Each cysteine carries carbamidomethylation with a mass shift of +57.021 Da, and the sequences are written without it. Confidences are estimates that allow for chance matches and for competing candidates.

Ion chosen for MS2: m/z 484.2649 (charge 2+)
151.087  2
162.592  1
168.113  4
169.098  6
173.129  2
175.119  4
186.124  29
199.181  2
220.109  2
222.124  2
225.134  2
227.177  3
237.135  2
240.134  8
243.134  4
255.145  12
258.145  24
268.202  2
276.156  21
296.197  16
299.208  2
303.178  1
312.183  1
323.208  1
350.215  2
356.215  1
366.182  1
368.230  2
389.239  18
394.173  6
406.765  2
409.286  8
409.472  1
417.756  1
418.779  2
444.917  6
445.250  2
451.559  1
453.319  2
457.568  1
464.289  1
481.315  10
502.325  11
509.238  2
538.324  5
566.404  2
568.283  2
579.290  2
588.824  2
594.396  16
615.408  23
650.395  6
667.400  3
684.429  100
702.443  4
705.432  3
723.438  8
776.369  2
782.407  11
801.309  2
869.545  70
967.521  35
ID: KGIS[+79.9663]LLEK
Confidence: 75%
Other possibilities: GKIS[+79.9663]LLEK (20%)
The order of two neighbouring residues is in doubt.
Precursor neutral mass: 966.515 Da
Peaks accounted for (top candidate): b2-H2O at 168.113, b2-NH3 at 169.098, b2 at 186.124, int. LL-CO at 199.181, int. LL at 227.177, int. LE at 243.134, y2-H2O at 258.145, y2 at 276.156, b3 at 299.208, int. LLE at 356.215, b4-H3PO4 at 368.230, y3 at 389.239, int. IS[+79.9663]L at 394.173, b5-H3PO4 at 481.315, y4 at 502.325, b5 at 579.290, b6-H3PO4 at 594.396, y6-H3PO4 at 684.429, b7-H3PO4 at 723.438, y6 at 782.407, p at 967.521

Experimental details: Sample species: Carassius carassius. Experimental condition: material: brain; extract: phosphopeptides (TiO2 enrichment). Enzyme used for proteolysis: trypsin. Acquisition was done on Q Exactive.